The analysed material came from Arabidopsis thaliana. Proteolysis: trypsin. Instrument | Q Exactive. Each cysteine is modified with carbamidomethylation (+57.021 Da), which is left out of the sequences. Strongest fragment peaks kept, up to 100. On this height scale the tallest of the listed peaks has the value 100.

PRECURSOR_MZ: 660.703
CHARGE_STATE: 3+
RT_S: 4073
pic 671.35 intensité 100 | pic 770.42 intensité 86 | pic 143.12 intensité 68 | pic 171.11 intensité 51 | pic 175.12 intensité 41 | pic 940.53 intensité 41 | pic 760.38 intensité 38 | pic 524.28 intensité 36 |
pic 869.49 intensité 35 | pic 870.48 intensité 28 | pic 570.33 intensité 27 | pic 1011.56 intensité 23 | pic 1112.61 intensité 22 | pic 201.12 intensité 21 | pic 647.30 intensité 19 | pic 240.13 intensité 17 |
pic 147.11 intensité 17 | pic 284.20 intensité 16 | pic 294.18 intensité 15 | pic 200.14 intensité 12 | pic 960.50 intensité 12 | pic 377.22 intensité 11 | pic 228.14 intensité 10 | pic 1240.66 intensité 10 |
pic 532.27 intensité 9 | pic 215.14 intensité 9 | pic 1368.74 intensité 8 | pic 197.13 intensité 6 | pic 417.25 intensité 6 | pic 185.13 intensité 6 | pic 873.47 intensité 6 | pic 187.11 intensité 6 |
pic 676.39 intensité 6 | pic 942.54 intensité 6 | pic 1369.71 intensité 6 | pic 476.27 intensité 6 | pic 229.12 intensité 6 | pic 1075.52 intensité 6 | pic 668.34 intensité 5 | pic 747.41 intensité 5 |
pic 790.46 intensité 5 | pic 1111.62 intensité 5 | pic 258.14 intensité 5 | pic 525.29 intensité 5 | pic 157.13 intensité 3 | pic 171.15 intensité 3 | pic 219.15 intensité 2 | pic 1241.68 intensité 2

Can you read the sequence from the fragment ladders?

From precursor m/z 660.703 and charge 3+, the neutral mass comes to 1979.087 Da.

y ladder from the C-terminus, baseline water + proton = 19.018:
y1 175.12: +156.10 = R
y3 377.22: +202.10 = perhaps T + T
y4 524.28: +147.06 = F
y5 671.35: +147.07 = F
y6 770.42: +99.07 = V
y7 869.49: +99.07 = V
y8 940.53: +71.04 = A
y9 1011.56: +71.03 = A
y10 1112.61: +101.05 = T
y11 1240.66: +128.05 = Q
The gap from the last y ion to the whole peptide (MH+) is 739.43, which corresponds to residues left unassigned

b series from the N-terminal end, starting value H+ (1.007):
b2 171.11: +170.10 = perhaps A + V, or G + L/I (order unknown)
b3 284.20: +113.09 = L/I
b? 1111.62: +827.42 = residues left unassigned

The complement of y 1240.66 lies 456.24 from b 284.20: residues left unassigned

Reading, N- to C-terminus: [170.10]L[456.24]QTAAVVFF[202.10]R (unresolved stretches are given as masses). L stands for leucine or isoleucine, which have the same mass.

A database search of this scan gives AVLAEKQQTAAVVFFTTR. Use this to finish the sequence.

Gap 170.10 -> AV (170.106)
Gap 456.24 -> AEKQ (456.233)
Gap 202.10 -> TT (202.095)
The whole peptide comes to 1979.084 Da, against 1979.087 measured.

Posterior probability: 99%
Peak annotations: {"y5": 671.35, "y6": 770.42, "a2": 143.12, "b2": 171.11, "y1": 175.12, "y8": 940.53, "y4": 524.28, "y7": 869.49, "y9": 1011.56, "y10": 1112.61, "int(EK-H2O)": 240.13, "b3": 284.20, "y3": 377.22, "y11": 1240.66, "y12": 1368.74, "int(AVVF)": 417.25, "int(LA)": 185.13, "b9-H2O++": 476.27, "b11": 1111.62, "int(EK)": 258.14, "int(LA-CO)": 157.13}